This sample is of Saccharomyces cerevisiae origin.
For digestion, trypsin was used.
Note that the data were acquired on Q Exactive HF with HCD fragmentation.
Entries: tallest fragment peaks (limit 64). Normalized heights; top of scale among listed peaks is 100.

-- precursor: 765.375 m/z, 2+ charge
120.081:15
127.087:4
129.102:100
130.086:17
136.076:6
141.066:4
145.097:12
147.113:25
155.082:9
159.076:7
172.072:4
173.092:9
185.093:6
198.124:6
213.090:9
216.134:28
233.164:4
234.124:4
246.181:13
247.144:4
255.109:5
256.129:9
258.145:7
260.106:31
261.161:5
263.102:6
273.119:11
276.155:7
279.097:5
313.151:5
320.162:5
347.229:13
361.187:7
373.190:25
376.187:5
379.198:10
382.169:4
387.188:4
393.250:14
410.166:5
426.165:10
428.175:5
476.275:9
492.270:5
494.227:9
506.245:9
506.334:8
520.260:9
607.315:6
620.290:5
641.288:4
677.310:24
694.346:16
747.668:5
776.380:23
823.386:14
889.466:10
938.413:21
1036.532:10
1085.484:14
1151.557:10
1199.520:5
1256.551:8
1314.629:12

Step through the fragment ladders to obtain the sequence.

Given a precursor m/z of 765.375 and a charge of 2+, the neutral mass equals 1528.735 Da.

The y series is read from the C-terminus and starts from water plus a proton (19.018):
y1 147.113: +128.095 = K
y2 276.155: +129.042 = E
y4 506.245: +230.090 = a gap, perhaps E + T, or M + V
y5 620.290: +114.045 = N
y6 677.310: +57.020 = G
y7 776.380: +99.070 = V
y8 889.466: +113.086 = L/I
y9 1036.532: +147.066 = F
y10 1151.557: +115.025 = D
y11 1314.629: +163.072 = Y
MH+ - last y ion: 215.11 = a gap, perhaps K + S

From the N-terminus, the b series, with one proton (1.007) as its origin:
b2 216.134: +215.127 = a gap, perhaps K + S
b3 379.198: +163.064 = Y
b4 494.227: +115.029 = D
b5 641.288: +147.061 = F

Sequence with mass gaps: {215.127}YDFLVGN{230.090}EK. Read L as L or I.

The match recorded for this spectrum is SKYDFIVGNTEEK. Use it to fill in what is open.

215.127 = SK (calculated 215.127)
230.090 = TE (calculated 230.090)
Calculated mass 1528.741 Da; observed 1528.735 Da.

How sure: 0.99
Fragment matches: 129.10 -> y1-H2O | 216.13 -> b2 | 147.11 -> y1 | 677.31 -> y6 | 776.38 -> y7 | 130.09 -> y1-NH3 | 120.08 -> imm F | 1314.63 -> y11 | 273.12 -> GNT internal | 1151.56 -> y10 | 426.17 -> YDF internal | 889.47 -> y8 | 379.20 -> b3 | 1036.53 -> y9 | 506.25 -> y4 | 494.23 -> b4 | 258.15 -> y2-H2O | 276.16 -> y2 | 361.19 -> b3-H2O | 198.12 -> b2-H2O | 136.08 -> imm Y | 620.29 -> y5 | 255.11 -> GNT-H2O internal | 376.19 -> DFI internal | 387.19 -> y3-H2O | 641.29 -> b5